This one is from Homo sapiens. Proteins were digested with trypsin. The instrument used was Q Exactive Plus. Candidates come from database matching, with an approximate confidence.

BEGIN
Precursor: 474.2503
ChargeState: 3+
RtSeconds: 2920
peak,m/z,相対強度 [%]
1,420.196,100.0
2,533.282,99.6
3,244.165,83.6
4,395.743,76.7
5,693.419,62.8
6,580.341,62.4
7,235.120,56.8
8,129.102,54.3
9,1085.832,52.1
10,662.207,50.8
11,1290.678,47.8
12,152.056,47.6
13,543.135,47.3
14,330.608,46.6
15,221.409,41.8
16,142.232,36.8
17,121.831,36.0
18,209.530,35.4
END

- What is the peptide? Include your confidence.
  HPQGLPLS[Phospho]PGLPK, probability 0.99

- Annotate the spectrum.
    244.165 y2
  235.120 b2
  420.196 b4
  533.282 b5
  129.102 y1-H2O
  580.341 y6-H3PO4
  693.419 y7-H3PO4
  395.743 y8-H3PO4^2